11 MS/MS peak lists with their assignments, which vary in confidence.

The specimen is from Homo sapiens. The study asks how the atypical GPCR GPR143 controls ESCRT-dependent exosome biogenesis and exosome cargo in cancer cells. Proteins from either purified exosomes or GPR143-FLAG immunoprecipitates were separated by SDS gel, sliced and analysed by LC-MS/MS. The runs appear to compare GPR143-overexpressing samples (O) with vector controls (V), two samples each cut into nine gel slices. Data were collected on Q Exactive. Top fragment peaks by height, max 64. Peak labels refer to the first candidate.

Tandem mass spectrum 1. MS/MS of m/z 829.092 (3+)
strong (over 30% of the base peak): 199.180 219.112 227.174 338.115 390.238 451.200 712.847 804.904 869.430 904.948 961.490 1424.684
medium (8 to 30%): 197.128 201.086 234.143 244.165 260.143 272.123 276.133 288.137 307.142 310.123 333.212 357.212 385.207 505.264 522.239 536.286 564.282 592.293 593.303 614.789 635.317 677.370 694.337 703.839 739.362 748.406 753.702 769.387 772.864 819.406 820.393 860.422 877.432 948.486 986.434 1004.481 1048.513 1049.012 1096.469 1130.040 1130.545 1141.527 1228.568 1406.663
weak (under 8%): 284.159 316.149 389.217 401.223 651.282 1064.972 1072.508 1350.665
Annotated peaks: 234.14: y2 +SK, 333.21: y3 +V, 505.26: y5 +GD, 592.29: y6 +S, 739.36: y7 +F, 1004.48: y10 +GAH, 1141.53: y11 +H, 1228.57: y12 +S, 614.79: y12++, 1424.68: y14 +PV, 712.85: y14++, 869.43: y17++ +EAL, 904.95: y18++ +A, 961.49: y19++ +L, 288.14: y6-NH3++, 1406.66: y14-H2O, 703.84: y14-H2O++, 860.42: y17-H2O++, 197.13: int(PV), 201.09: int(AE), 272.12: int(AEA), 284.16: int(PVS), 385.21: int(LAEA), 593.30: y6 13C
ID: (ac)-LLYMLAEALPVSHGAHFSGDVSK isolated at M+1 - very high
Calculated mass: 2483.2519 Da
Protein's organism: Homo sapiens
Neutral mass: 2484.254 Da (M+1 peak)
Stretches of unproven order: L1-M4, E7-L9, P10-V11, G14-H16, G19-D20, S22-K23

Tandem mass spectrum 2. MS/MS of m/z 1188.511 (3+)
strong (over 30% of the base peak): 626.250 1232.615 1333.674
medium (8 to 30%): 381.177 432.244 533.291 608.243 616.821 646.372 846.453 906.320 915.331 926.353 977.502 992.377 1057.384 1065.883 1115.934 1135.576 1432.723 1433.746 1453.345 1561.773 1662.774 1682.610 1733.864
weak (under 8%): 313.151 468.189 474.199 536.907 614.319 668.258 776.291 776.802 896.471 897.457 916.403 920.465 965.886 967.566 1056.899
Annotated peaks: none made
ID: no reliable match
Neutral mass: 3562.511 Da

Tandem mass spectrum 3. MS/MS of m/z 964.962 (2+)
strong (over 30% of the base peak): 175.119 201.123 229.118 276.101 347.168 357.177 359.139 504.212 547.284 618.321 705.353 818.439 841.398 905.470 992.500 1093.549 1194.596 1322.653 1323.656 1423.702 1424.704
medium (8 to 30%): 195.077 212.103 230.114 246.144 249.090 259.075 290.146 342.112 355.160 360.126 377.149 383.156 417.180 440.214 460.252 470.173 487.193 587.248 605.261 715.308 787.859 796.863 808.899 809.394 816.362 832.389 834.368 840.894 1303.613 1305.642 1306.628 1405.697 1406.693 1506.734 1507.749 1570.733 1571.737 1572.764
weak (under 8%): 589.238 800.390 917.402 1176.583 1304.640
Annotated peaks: none made
ID: no peptide assigned
Neutral mass: 1927.909 Da

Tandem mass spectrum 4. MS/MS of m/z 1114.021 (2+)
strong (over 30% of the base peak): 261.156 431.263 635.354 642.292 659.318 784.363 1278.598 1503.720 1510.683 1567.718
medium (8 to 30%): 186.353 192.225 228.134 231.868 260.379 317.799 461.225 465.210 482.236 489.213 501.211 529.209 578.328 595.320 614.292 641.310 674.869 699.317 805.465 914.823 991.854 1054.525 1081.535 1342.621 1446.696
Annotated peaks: none made
ID: unassigned
Neutral mass: 2226.027 Da

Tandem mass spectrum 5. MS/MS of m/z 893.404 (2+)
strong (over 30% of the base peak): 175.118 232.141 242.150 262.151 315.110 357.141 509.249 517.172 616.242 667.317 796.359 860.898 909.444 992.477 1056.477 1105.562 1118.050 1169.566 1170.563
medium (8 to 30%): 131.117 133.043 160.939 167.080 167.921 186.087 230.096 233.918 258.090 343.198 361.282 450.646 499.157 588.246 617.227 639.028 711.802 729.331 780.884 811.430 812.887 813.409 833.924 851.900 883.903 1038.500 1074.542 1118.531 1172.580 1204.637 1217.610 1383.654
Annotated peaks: 175.12: y1 +R, 232.14: y2 +G, 509.25: y4 +NY, 667.32: y6 +SA, 796.36: y7 +E, 909.44: y8 +I, 1056.48: y9 +M(ox), 1169.57: y10 +I, 1383.65: y12 +DV, 812.89: y15++ +PGS, 258.09: b2 +C(cam)P, 315.11: b3 +G, 517.17: b5 +SD, 616.24: b6 +V, 729.33: b7 +I, 992.48: y9-CH4SO, 1105.56: y10-CH4SO, 1204.64: y11-CH4SO, 780.88: y15-CH4SO++, 499.16: b5-H2O, 133.04: a1, 230.10: a2, 588.25: a6, 860.90: prec-CH4SO++, 883.90: prec-H2O++, 186.09: int(AN), 357.14: int(PGSD), 1170.56: y10 13C
ID: C(cam)PGSDVIM(ox)IESANYGR isolated at M+1 - very high
Calculated mass: 1783.7869 Da
Protein's organism: Homo sapiens
Neutral mass: 1784.793 Da (M+1 peak)
Stretches of unproven order: S11-A12, N13-Y14

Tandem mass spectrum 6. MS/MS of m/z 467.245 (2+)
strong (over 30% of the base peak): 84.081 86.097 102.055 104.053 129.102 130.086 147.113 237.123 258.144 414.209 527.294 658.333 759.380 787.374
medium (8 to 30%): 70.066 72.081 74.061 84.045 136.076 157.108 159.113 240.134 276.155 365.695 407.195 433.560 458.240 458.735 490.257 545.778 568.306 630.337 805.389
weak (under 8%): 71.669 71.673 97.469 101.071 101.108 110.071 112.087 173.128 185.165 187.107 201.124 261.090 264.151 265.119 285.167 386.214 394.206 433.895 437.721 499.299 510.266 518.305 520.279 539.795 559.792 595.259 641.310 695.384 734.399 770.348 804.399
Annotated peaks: 147.11: y1 +K, 276.16: y2 +E, 407.20: y3 +M, 520.28: y4 +L, 285.17: b2 +RQ, 414.21: b3 +E, 527.29: b4 +L, 264.15: b4++, 658.33: b5 +M, 787.37: b6 +E, 129.10: y1-H2O, 130.09: y1-NH3, 258.14: y2-H2O, 510.27: b4-NH3, 641.31: b5-NH3, 770.35: b6-NH3, 386.21: a3, 499.30: a4, 630.34: a5, 759.38: a6, 458.24: prec-H2O++, 458.74: prec-NH3++, 261.09: int(ME), 84.05: imm(E-H2O), 84.08: imm(K-NH3), 86.10: imm(L/I), 101.07: imm(Q), 101.11: imm(K), 102.06: imm(E), 104.05: imm(M), 112.09: imm(R-NH3)
ID: RQELMEK - moderate
Neutral mass: 932.475 Da

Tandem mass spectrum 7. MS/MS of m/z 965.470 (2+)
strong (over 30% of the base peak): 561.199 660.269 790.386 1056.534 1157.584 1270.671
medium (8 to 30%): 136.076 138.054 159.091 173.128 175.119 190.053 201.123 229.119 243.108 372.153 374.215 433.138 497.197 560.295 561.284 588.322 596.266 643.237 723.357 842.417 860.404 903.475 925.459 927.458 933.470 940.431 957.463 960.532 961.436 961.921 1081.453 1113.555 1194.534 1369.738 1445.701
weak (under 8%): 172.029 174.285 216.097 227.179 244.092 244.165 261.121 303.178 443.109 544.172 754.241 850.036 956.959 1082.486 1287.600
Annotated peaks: none made
ID: no confident match
Neutral mass: 1928.925 Da

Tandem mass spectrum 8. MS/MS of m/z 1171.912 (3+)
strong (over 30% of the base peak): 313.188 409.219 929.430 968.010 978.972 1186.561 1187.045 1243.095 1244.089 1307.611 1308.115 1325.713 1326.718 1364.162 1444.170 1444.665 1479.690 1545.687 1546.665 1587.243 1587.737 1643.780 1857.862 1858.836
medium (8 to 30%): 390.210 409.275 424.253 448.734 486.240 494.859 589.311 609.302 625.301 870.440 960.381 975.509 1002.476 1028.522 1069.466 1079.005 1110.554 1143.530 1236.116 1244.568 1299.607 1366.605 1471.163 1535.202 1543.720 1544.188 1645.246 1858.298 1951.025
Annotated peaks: none made
ID: no reliable match
Neutral mass: 3512.714 Da

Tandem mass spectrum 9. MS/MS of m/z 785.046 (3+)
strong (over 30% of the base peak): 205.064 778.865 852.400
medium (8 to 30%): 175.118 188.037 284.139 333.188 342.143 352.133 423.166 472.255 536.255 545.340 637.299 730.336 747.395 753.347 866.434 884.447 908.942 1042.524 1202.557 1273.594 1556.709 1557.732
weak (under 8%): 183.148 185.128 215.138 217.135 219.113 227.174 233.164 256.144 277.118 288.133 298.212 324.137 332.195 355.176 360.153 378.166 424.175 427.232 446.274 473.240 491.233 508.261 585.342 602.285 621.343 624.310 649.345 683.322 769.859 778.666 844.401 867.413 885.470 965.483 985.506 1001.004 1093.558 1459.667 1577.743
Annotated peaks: 175.12: y1 +R, 333.19: y3 +AS, 446.27: y4 +L, 545.34: y5 +V, 747.40: y7 +SD, 884.45: y8 +H, 985.51: y9 +T, 1042.52: y10 +G, 1202.56: y11 +C(cam), 1273.59: y12 +A, 637.30: y12++, 1459.67: y13 +W, 730.34: y13++, 1556.71: y14 +P, 778.87: y14++, 852.40: y15++ +F, 908.94: y16++ +L, 965.48: y17++ +L, 1001.00: y18++ +A, 205.06: b2 +GM(ox), 352.13: b3 +F, 423.17: b4 +A, 536.26: b5 +L, 649.35: b6 +L, 866.43: y8-H2O, 769.86: y14-H2O++, 288.13: b3-CH4SO, 472.26: b5-CH4SO, 585.34: b6-CH4SO, 324.14: a3, 508.26: a5, 621.34: a6, 185.13: int(AL), 219.11: int(FA), 227.17: int(LL), 256.14: int(PW-CO), 284.14: int(PW), 298.21: int(ALL), 332.20: int(FAL), 355.18: int(PWA), 424.18: b4 13C, 1557.73: y14 13C
ID: GM(ox)FALLFPWAC(cam)GTHSDVLASR isolated at M+1 - very high
Calculated mass: 2351.1191 Da
Protein's organism: Homo sapiens
Neutral mass: 2352.116 Da (M+1 peak)
Stretches of unproven order: G1-M2, S15-D16, A19-S20

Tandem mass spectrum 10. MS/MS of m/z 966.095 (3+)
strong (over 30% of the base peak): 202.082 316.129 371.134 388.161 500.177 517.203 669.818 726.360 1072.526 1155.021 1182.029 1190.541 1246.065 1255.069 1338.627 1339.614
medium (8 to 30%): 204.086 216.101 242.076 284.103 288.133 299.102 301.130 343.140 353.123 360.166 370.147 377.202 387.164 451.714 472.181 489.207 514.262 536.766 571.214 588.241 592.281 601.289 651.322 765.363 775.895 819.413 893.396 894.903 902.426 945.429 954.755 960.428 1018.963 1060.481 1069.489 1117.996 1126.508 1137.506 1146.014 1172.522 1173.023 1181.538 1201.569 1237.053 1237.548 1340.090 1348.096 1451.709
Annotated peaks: none made
ID: none found
Neutral mass: 2895.263 Da

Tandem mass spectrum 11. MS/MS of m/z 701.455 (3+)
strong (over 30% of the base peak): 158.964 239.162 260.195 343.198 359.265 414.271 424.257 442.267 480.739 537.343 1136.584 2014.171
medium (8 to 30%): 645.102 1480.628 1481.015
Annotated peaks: none made
ID: unassigned
Neutral mass: 2101.343 Da